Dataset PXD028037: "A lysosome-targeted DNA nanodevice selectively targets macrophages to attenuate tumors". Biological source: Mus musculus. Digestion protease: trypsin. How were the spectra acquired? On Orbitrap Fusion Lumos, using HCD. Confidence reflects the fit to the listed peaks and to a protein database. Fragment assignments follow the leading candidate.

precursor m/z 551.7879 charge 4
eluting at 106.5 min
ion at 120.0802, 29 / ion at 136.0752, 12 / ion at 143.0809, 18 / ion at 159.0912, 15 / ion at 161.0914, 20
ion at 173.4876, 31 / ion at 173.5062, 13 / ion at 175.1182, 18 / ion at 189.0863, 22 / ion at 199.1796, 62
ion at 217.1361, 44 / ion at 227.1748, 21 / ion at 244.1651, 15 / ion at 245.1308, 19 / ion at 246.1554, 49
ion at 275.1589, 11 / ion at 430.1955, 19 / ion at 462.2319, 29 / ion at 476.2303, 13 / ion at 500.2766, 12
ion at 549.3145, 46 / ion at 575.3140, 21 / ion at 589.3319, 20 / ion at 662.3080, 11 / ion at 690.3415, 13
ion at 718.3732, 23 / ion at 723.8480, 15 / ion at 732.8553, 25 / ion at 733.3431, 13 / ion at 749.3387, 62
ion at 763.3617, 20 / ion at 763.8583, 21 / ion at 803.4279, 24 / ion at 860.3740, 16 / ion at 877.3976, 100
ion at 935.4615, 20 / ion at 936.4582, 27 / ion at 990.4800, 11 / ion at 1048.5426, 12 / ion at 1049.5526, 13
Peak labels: 244.17 [y2], 549.31 [y5], 275.16 [y5 2+], 936.46 [y9], 245.13 [b2], 217.14 [a2], 120.08 [Imm-F]
Peptide candidates:
1) MLINQHTLLFGGDTNPAHPK (about even)
Neutral mass: 2203.122 Da